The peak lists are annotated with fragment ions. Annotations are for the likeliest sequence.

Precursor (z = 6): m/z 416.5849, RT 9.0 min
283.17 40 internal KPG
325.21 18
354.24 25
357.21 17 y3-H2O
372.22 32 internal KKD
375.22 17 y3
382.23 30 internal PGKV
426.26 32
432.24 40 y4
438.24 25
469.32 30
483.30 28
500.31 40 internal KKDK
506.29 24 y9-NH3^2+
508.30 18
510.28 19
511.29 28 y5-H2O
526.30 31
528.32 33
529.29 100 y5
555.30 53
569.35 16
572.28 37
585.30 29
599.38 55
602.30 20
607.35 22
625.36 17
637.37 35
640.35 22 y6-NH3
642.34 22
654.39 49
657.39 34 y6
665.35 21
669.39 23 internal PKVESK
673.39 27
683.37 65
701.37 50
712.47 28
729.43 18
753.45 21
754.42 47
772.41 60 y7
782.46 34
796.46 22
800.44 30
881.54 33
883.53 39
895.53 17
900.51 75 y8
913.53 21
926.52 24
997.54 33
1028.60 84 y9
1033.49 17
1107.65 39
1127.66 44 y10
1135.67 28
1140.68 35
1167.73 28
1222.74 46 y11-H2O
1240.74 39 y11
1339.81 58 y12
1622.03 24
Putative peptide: KTPKVESKEKVIVKKDKPGKVE
Match confidence: probable
Monoisotopic mass: 2493.4894 Da
Error: -9.5 ppm
Matched intensity: 39%
Backbone bonds with an ion: 10 of 21
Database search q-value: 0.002
Protein: Microtubule-associated protein 1B (Map1b, P15205)
Organism: Rattus norvegicus
Neutral mass: 2493.466 Da

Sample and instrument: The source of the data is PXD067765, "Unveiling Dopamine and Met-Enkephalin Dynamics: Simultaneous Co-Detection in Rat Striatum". The sample originates from Rattus norvegicus. Sample conditions: material: striatal slice releasate; extract: C18 microbead capture. No enzymatic digestion preceded the measurement of these peptides. The mass spectrometer used for acquisition was timsTOF Pro 2.